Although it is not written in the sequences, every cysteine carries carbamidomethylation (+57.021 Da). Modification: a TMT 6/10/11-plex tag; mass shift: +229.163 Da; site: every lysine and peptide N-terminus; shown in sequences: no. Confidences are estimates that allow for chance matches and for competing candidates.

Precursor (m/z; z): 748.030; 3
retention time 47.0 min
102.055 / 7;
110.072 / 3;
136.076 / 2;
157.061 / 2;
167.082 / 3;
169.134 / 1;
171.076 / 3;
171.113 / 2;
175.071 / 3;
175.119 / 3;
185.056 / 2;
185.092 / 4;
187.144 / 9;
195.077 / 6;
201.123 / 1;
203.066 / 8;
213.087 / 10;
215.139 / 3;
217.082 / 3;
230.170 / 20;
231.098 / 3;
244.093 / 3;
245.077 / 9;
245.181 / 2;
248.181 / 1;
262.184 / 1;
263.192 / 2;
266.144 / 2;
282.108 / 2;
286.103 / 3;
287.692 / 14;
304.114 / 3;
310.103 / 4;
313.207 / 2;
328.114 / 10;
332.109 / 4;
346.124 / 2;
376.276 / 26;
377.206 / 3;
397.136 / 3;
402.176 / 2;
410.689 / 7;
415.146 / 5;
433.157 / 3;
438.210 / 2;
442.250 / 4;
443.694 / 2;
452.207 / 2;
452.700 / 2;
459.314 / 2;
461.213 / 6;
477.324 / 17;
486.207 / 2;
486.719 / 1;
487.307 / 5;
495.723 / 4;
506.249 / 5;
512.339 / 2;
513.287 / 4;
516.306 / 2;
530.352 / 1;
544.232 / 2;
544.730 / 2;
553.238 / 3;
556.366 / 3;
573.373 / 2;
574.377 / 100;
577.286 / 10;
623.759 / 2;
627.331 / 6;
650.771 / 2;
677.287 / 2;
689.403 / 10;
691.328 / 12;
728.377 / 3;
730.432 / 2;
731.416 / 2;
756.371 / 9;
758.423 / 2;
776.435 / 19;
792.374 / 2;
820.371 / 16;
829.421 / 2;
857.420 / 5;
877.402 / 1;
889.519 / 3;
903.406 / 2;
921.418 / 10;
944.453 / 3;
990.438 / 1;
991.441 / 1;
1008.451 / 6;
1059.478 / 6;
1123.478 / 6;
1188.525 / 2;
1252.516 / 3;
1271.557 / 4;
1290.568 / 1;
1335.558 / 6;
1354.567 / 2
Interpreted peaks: 376.276 is y1 +K, 477.324 is y2 +T, 574.377 is y3 +P, 287.692 is y3^2+, 689.403 is y4 +D, 776.435 is y5 +S, 889.519 is y6 +I, 377.206 is b1 +M[+15.9949], 506.249 is b2 +E, 577.286 is b3 +A, 691.328 is b4 +N, 820.371 is b5 +E, 921.418 is b6 +T, 1008.451 is b7 +S, 1123.478 is b8 +D, 1252.516 is b9 +E, 459.314 is y2-18, 556.366 is y3-18, 758.423 is y5-18, 442.250 is b2-64, 513.287 is b3-64, 627.331 is b4-64, 756.371 is b5-64, 857.420 is b6-64, 903.406 is b6-18, 944.453 is b7-64, 990.438 is b7-18, 1059.478 is b8-64, 1188.525 is b9-64, 1335.558 is b10-18, 792.374 is a5, 175.071 is internal SD-28, 185.056 is internal SD-18, 185.092 is internal DP-28, 187.144 is internal TI-28, 201.123 is internal IS, 203.066 is internal SD, 213.087 is internal DP, 215.139 is internal TI, 217.082 is internal DE-28, 231.098 is internal ET, 244.093 is internal NE, 245.077 is internal DE, 286.103 is internal TSD-18, 304.114 is internal TSD, 328.114 is internal DET-18, 332.109 is internal SDE, 346.124 is internal DET, 433.157 is internal ETSD, 102.055 is imm(E), 230.170 is tag ion, 991.441 is b7-18 13C
Possible identities: {"M[+15.9949]EANETSDETISDPTK": 0.99}
Modified residues: oxidation on M1
Formula: C86[13C]8H154N20[15N]2O38S
Calculated monoisotopic mass: 2241.0724 Da
Protein: Zinc finger CCCH domain-containing protein 11A (Zc3h11a, Q6NZF1)
Position in protein: 515-530
Stretches of unproven order: none

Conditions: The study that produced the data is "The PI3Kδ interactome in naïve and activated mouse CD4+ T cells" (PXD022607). Sample from Mus musculus. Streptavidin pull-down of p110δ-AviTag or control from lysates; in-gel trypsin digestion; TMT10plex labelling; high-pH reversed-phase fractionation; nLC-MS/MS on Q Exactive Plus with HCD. The protease here was trypsin. Spectra from Q Exactive Plus, fragmentation method HCD.